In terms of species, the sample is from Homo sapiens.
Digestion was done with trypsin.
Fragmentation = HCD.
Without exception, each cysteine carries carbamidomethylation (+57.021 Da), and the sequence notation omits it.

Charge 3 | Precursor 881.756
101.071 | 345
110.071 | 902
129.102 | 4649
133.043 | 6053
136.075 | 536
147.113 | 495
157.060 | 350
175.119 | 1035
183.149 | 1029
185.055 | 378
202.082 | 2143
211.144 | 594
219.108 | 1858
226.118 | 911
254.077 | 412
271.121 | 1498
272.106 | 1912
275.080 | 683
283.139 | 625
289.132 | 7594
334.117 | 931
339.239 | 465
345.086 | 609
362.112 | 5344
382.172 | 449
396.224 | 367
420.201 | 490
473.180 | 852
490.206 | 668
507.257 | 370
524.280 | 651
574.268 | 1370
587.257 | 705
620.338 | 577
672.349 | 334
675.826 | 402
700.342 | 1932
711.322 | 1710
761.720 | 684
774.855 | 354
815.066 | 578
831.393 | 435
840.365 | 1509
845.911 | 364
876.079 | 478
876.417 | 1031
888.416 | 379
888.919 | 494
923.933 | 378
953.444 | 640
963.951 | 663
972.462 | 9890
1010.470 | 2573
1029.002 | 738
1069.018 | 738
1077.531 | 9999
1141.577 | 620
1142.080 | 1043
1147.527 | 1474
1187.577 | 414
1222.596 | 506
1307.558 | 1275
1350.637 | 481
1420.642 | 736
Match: SNCKPIPANLQLCHGIEYQNMR
How sure: firm
Modifications: only the fixed ones
Molecular formula: C111H179N35O34S3
Share of listed intensity explained: 82%
Bond coverage: 18 of 21
Protein's organism: Homo sapiens
Measured neutral mass: 2642.246 Da
Assigned peaks:
101.071 | 345 (immonium Q)
110.071 | 902 (immonium H)
129.102 | 4649 (?)
133.043 | 6053 (immonium C(cam))
136.075 | 536 (immonium Y)
147.113 | 495 (?)
157.060 | 350 (?)
175.119 | 1035 (y1)
183.149 | 1029 (internal PI-CO)
185.055 | 378 (b2-NH3)
202.082 | 2143 (b2)
211.144 | 594 (internal PI)
219.108 | 1858 (?)
226.118 | 911 (?)
254.077 | 412 (?)
271.121 | 1498 (?)
272.106 | 1912 (?)
275.080 | 683 (internal NC)
283.139 | 625 (internal PAN)
289.132 | 7594 (y2-NH3)
334.117 | 931 (a3)
339.239 | 465 (internal KPI)
345.086 | 609 (b3-NH3)
362.112 | 5344 (b3)
382.172 | 449 (?)
396.224 | 367 (internal IPAN)
420.201 | 490 (y3)
473.180 | 852 (b4-NH3)
490.206 | 668 (b4)
507.257 | 370 (?)
524.280 | 651 (internal PANLQ)
574.268 | 1370 (y9++)
587.257 | 705 (b5)
620.338 | 577 (?)
672.349 | 334 (a6)
675.826 | 402 (?)
700.342 | 1932 (b6)
711.322 | 1710 (y5)
761.720 | 684 (?)
774.855 | 354 (y12++)
815.066 | 578 (?)
831.393 | 435 (y13++)
840.365 | 1509 (y6)
845.911 | 364 (b15++)
876.079 | 478 (prec-NH3+++)
876.417 | 1031 (prec-NH3+++ M+1)
888.416 | 379 (y14++)
888.919 | 494 (y14++ M+1)
923.933 | 378 (y15++)
953.444 | 640 (y7)
963.951 | 663 (y16-NH3++)
972.462 | 9890 (y16++)
1010.470 | 2573 (y8)
1029.002 | 738 (y17++)
1069.018 | 738 (y18-NH3++)
1077.531 | 9999 (y18++)
1141.577 | 620 (y19++)
1142.080 | 1043 (y19++ M+1)
1147.527 | 1474 (y9)
1187.577 | 414 (?)
1222.596 | 506 (?)
1307.558 | 1275 (y10)
1350.637 | 481 (?)
1420.642 | 736 (y11)